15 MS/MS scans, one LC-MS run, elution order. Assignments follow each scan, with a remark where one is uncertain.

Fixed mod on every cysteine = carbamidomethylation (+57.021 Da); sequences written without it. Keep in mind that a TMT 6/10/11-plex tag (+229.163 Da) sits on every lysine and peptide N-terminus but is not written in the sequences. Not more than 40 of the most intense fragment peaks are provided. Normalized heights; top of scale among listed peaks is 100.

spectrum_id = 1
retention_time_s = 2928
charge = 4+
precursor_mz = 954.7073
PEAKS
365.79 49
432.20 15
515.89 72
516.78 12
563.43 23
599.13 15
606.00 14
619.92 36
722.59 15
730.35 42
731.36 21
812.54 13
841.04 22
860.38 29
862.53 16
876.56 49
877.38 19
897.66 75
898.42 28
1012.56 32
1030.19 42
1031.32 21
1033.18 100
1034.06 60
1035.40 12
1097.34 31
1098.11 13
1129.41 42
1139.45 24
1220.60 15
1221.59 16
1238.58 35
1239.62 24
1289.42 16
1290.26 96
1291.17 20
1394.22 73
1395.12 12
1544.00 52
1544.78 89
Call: GDRGDP[Oxidation]GPAGLP[Oxidation]GSQGAP[Oxidation]GTPGPVGAP[Oxidation]GDAGQRGEP[Oxidation]GSR
Assignment confidence: less likely
Lower-ranked matches: GDRGDP[Oxidation]GPAGLP[Oxidation]GSQGAP[Oxidation]GTP[Oxidation]GPVGAPGDAGQRGEP[Oxidation]GSR, less likely
Positional isomers that this scan does not fully resolve.
Peak assignments for the first candidate: 365.79 b5 2+, 432.20 y4, 515.89 y10 2+, 563.43 b10 2+, 619.92 b11 2+, 722.59 y15 2+, 730.35 b5, 731.36 b5 isotope, 812.54 b15 2+, 841.04 b16 2+, 860.38 y28 3+, 876.56 b17 2+, 897.66 y19 2+, 1033.18 y22 2+, 1097.34 y24 2+, 1220.60 b11-H2O, 1221.59 b11-NH3, 1238.58 b11, 1239.62 b11 isotope, 1289.42 y28 2+, 1544.00 y34 2+

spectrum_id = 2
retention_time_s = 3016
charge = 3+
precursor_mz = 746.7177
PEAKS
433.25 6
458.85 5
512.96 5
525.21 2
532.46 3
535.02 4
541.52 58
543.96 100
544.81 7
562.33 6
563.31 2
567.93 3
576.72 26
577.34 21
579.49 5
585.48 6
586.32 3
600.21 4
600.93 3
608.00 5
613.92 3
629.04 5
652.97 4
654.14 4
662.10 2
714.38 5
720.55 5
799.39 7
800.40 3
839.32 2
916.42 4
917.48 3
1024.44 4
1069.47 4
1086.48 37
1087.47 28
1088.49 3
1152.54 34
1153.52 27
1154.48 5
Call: GETGPAGPQGAP[Oxidation]GPAGEEGK
Assignment confidence: about even
Peak assignments: 433.25 y2, 458.85 y7 2+, 541.52 b10 2+, 543.96 y9 2+, 562.33 y3, 563.31 y3 isotope, 576.72 b11 2+, 579.49 y10 2+, 608.00 y11 2+, 714.38 a6, 720.55 y13 2+, 799.39 b7, 800.40 b7 isotope, 916.42 y7, 917.48 y7 isotope, 1024.44 b9, 1069.47 y9-NH3, 1086.48 y9, 1087.47 y9 isotope, 1152.54 b11, 1153.52 b11 isotope

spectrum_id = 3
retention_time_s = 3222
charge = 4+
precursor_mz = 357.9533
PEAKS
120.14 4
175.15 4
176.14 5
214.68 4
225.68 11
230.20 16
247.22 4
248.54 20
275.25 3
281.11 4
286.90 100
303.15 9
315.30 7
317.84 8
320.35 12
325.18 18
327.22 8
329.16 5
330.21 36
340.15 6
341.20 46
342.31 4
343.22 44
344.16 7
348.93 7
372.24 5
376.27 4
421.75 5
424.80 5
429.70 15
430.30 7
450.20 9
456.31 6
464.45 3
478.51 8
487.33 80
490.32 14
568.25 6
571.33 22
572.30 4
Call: IIN[Deamidated]DRHFQR
Assignment confidence: almost certain
Peak assignments: 120.14 immonium F, 175.15 y1, 225.68 y3 2+, 248.54 y5 3+, 286.90 y6 3+, 303.15 y2, 315.30 a1, 325.18 y7 3+, 327.22 b6 3+, 343.22 b1, 372.24 y5 2+, 421.75 b5 2+, 429.70 y6 2+, 450.20 y3, 456.31 b2, 487.33 y7 2+, 490.32 b6 2+, 571.33 b3, 572.30 b3 isotope

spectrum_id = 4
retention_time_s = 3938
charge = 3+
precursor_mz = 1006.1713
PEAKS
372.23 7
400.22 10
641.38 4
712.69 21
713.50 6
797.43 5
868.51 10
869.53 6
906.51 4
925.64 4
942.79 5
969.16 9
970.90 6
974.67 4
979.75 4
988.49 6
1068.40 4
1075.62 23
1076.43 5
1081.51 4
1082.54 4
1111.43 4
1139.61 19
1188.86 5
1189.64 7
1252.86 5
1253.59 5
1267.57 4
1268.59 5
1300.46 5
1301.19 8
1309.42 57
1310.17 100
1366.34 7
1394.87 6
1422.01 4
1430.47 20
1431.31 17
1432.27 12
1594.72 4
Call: unassigned

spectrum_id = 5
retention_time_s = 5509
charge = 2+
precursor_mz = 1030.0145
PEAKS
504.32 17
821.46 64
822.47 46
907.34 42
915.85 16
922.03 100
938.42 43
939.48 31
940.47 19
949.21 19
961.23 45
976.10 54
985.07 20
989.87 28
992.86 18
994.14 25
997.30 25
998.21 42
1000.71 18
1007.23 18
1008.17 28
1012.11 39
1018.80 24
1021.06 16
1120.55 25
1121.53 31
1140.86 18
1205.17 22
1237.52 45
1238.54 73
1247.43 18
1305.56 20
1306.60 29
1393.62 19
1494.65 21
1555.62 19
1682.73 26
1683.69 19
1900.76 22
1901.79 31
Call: FGMTSGQSPDTSEQK at M+1
Assignment confidence: more likely than not
Lower-ranked matches: FGMTSGQ[Deamidated]SPDTSEQK, less likely
The 1 Da shift has two readings: isotope or deamidation.
Peak assignments for the first candidate: 504.32 y2, 821.46 y5, 938.42 b7, 939.48 b7 isotope, 1120.55 y8, 1237.52 b10, 1305.56 y10, 1682.73 b14, 1683.69 b14 isotope

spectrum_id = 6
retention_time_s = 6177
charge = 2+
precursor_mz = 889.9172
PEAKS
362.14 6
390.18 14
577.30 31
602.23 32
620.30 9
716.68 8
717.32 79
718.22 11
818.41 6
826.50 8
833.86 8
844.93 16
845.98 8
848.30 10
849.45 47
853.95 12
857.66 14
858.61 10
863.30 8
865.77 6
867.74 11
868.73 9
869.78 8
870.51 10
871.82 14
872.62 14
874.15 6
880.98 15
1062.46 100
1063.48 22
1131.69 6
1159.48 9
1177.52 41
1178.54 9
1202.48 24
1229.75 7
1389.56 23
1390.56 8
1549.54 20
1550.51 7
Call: CPDN[Deamidated]TLGVDCIER
Assignment confidence: almost certain
Peak assignments: 362.14 a1, 390.18 b1, 577.30 y4, 602.23 b3, 717.32 b4, 718.22 b4 isotope, 818.41 b5, 848.30 y7, 880.98 precursor-H2O 2+, 1062.46 y9, 1063.48 y9 isotope, 1159.48 y10-H2O, 1177.52 y10, 1178.54 y10 isotope, 1202.48 b9, 1389.56 y12, 1390.56 y12 isotope

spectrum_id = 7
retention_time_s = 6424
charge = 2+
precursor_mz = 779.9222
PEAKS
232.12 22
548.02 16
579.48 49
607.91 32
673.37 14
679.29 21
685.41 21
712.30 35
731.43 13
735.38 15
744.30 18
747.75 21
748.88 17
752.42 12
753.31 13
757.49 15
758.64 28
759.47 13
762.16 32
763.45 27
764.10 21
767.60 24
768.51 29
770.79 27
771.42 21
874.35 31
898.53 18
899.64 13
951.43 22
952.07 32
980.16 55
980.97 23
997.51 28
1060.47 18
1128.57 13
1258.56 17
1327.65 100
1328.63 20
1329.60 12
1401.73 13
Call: no peptide assigned

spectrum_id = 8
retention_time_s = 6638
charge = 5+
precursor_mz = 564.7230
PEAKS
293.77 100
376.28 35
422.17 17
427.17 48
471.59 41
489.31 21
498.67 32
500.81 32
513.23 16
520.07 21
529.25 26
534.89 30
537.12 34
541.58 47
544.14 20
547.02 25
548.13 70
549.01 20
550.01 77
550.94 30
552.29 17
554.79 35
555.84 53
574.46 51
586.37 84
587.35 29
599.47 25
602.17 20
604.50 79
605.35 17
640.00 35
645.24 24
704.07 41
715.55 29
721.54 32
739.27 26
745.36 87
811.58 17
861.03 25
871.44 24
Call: SPRPTSAPAIAQSQVTEGPGAPIK at M+1
Assignment confidence: highly likely
Peak assignments: 376.28 y1, 489.31 y2, 548.13 b9 2+, 550.01 y9 2+, 552.29 b3-H2O, 586.37 y3, 587.35 y3 isotope, 599.47 y10 2+, 604.50 b10 2+, 640.00 b11 2+, 704.07 b12 2+, 811.58 y6 or b14 2+, 861.03 b15 2+

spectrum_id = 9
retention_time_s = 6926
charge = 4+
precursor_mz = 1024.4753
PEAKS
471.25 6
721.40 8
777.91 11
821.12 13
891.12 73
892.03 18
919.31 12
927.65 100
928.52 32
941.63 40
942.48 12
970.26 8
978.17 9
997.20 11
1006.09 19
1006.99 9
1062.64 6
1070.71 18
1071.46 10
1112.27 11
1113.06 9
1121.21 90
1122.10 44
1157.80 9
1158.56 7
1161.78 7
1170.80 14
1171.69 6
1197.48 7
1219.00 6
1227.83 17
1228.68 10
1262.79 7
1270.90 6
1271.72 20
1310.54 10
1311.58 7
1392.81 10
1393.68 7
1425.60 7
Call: QISYNCSDLDQSNVTEETPEGEEHPVADTENK at M+1
Assignment confidence: highly likely
Peak assignments: 471.25 b2, 721.40 b4, 821.12 b12 2+, 891.12 y14 2+, 927.65 b14 2+, 941.63 y15 2+, 978.17 b15 2+, 997.20 y16-H2O 2+, 1006.09 y16 2+, 1070.71 y17 2+, 1112.27 y18-H2O 2+, 1121.21 y18 2+, 1157.80 b18 2+, 1161.78 y19-H2O 2+, 1170.80 y19 2+, 1197.48 b8, 1227.83 y20 2+, 1310.54 b9, 1311.58 b9 isotope, 1392.81 y23 2+, 1425.60 b10

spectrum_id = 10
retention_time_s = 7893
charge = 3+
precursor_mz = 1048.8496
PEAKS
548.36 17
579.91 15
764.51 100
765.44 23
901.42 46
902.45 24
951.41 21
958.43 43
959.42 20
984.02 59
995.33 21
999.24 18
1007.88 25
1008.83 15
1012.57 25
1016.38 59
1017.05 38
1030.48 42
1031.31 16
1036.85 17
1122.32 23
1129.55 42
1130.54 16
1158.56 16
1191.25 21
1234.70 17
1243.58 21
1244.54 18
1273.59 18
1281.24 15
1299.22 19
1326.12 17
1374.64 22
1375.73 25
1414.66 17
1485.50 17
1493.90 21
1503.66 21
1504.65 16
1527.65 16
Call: LGAGEEDEVNGNLLETDAEGHSEATK at M+1
Assignment confidence: about even
Lower-ranked matches: LGAGEEDEVNGN[Deamidated]LLETDAEGHSEATK, less likely; LGAGEEDEVN[Deamidated]GNLLETDAEGHSEATK, less likely
Peak assignments for the first candidate: 548.36 y3, 579.91 y9 2+, 764.51 b13 2+ or y5, 901.42 y6 or b7, 951.41 y16 2+, 958.43 y7, 959.42 y7 isotope, 1007.88 y17 2+, 1030.48 b8, 1031.31 b8 isotope, 1122.32 y19 2+ or b20 2+, 1129.55 b9, 1130.54 b9 isotope, 1158.56 y9, 1243.58 b10, 1244.54 b10 isotope, 1273.59 y10, 1374.64 y11, 1375.73 b25-H2O 2+, 1414.66 b12, 1503.66 y12, 1504.65 y12 isotope, 1527.65 b13

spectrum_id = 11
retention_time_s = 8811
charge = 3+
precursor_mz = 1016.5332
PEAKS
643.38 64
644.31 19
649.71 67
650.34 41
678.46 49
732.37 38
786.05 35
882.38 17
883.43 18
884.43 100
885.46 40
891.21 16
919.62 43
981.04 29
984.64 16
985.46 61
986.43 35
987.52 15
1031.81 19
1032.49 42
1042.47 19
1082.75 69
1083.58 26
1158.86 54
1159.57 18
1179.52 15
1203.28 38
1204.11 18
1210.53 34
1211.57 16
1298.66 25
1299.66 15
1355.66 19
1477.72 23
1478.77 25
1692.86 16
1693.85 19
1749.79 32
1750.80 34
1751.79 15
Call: GSDGSVGPVGPAGPIGSAGPP[Oxidation]GFP[Oxidation]GAP[Oxidation]GPK
Assignment confidence: less likely
Peak assignments: 643.38 y4, 644.31 y4 isotope, 649.71 y11 2+, 678.46 y12 2+, 732.37 b6, 786.05 y15 2+, 882.38 y17-NH3 2+ or y17-H2O 2+, 884.43 y7, 885.46 y7 isotope, 891.21 y17 2+, 919.62 y18 2+, 985.46 b9, 986.43 b9 isotope, 1032.49 y21 2+, 1042.47 b10, 1082.75 b23 2+, 1158.86 y24 2+, 1203.28 b26 2+, 1210.53 b12, 1211.57 b12 isotope, 1298.66 y11, 1299.66 y11 isotope, 1355.66 y12, 1477.72 b15, 1478.77 b15 isotope, 1692.86 b18, 1693.85 b18 isotope, 1749.79 b19, 1750.80 b19 isotope

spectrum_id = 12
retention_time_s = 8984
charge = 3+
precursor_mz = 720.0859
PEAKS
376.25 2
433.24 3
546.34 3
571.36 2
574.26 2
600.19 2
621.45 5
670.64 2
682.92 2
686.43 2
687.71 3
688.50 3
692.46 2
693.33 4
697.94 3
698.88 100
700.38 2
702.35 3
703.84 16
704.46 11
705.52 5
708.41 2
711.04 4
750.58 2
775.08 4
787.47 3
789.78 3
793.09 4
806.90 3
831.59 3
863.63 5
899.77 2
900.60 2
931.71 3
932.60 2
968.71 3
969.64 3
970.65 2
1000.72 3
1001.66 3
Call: SQEGRPM[Oxidation]QVIGALIGK
Assignment confidence: less likely
Lower-ranked matches: SQEGRP[Oxidation]MQVIGALIGK, less likely
Positional isomers that this scan does not fully resolve.
Peak assignments for the first candidate: 376.25 y1, 433.24 y2, 574.26 b3, 750.58 b12 2+, 793.09 y13 2+, 806.90 b13 2+, 863.63 b14 2+

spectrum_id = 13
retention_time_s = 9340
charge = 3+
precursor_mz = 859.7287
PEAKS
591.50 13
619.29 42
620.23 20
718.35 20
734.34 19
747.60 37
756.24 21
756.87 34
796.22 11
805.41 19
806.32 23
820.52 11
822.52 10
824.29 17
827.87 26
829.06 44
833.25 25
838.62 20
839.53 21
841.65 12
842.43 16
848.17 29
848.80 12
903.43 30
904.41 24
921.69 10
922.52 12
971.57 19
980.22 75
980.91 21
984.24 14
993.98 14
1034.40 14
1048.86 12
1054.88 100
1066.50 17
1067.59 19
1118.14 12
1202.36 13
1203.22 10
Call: GDFANANN[Deamidated]FDNTYGQVSEDLR
Assignment confidence: about even
Lower-ranked matches: GDFANAN[Deamidated]NFDNTYGQVSEDLR, less likely
Positional isomers that this scan does not fully resolve.
Peak assignments for the first candidate: 619.29 y5, 718.35 y6, 734.34 b5, 747.60 b12-H2O 2+, 756.24 b12 2+, 805.41 b6, 829.06 b13-H2O 2+, 903.43 y8, 922.52 y16 2+, 980.22 b16 2+, 1034.40 b8, 1066.50 y9, 1202.36 b20 2+

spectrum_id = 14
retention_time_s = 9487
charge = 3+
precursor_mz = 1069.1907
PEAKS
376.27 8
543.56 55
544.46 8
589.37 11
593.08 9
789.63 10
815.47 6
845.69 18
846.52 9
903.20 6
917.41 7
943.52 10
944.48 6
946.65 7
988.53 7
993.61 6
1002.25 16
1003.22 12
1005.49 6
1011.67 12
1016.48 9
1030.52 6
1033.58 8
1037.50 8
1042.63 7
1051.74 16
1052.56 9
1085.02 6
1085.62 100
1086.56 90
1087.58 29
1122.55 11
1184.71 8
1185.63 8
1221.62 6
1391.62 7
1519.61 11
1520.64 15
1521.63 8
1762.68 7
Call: ASNSPEQSSCLEGLDSEVPGPTEDLK at M+1
Assignment confidence: more likely than not
Lower-ranked matches: ASNSPEQ[Deamidated]SSCLEGLDSEVPGPTEDLK, less likely
The 1 Da shift has two readings: isotope or deamidation.
Peak assignments for the first candidate: 376.27 y1, 543.56 y8 2+, 589.37 b4, 593.08 y9 2+, 815.47 b6, 845.69 b14 2+, 903.20 b15 2+, 943.52 b7, 944.48 b7 isotope, 946.65 b16 2+, 988.53 y7, 1002.25 b17-H2O 2+, 1030.52 b8, 1051.74 b18-H2O 2+, 1085.62 y8, 1122.55 y19-H2O 2+, 1184.71 y9, 1519.61 b12

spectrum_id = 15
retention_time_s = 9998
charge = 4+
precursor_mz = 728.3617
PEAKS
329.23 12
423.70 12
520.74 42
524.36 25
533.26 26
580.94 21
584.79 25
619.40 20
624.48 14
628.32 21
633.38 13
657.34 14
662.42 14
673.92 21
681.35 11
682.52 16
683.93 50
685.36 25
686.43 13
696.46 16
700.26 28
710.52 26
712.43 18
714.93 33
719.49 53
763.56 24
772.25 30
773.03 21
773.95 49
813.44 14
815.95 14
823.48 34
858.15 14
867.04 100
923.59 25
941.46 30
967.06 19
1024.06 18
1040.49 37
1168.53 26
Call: VFGETTNSLSVAW[Trp->Kynurenin]DHADGPVQQYR
Assignment confidence: less likely
Peak assignments: 329.23 b1, 533.26 b3, 662.42 b4, 763.56 b5, 773.95 y13 2+, 813.44 b13 2+, 823.48 y14 2+, 867.04 y15 2+, 923.59 y16 2+, 967.06 y17 2+

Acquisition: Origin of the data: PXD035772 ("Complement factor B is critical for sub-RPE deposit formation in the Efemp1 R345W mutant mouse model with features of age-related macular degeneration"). Species of origin: Mus musculus. Digestion: trypsin. Fragmentation by CID; spectra measured on Orbitrap Fusion Lumos. Fragments were measured at unit resolution, so match them within 0.5 m/z.